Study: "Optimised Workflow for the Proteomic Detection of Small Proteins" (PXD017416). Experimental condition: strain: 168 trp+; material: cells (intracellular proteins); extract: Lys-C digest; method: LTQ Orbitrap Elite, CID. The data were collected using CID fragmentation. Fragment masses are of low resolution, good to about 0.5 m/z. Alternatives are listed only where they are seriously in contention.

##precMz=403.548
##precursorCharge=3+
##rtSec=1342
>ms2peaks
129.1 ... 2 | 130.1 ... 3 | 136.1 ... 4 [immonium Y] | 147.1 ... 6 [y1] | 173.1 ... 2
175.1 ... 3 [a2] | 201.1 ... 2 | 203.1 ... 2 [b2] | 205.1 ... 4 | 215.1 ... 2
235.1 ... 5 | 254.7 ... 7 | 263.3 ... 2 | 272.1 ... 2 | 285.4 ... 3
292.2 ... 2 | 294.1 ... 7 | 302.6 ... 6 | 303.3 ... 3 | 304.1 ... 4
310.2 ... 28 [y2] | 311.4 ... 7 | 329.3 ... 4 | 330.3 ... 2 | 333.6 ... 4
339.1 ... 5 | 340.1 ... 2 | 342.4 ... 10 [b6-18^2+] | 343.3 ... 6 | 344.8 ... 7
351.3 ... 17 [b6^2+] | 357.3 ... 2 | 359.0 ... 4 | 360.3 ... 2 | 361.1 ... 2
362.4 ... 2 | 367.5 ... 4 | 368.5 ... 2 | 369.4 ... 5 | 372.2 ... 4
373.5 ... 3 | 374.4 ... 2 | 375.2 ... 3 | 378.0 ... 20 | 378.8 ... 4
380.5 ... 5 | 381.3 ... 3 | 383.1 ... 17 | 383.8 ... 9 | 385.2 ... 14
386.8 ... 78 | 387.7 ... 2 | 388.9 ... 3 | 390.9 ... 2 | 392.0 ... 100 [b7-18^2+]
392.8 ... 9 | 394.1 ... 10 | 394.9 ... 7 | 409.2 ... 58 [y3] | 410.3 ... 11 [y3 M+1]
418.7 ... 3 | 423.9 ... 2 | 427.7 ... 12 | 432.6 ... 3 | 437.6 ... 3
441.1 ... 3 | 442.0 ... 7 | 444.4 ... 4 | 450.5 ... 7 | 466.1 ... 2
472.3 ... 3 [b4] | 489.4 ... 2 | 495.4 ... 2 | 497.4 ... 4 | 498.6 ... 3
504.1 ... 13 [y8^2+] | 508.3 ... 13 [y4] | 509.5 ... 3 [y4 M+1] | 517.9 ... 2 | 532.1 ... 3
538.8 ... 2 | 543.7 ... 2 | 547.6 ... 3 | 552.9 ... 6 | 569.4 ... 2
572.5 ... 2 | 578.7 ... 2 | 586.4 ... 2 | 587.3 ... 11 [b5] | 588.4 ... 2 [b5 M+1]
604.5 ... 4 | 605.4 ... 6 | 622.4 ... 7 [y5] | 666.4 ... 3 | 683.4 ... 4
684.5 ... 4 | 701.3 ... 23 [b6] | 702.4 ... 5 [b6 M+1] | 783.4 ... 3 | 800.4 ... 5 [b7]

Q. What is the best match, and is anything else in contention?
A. DSRLDNVVYK (0.99)

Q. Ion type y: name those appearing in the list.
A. y1, y2, y3, y4, y5 and y8.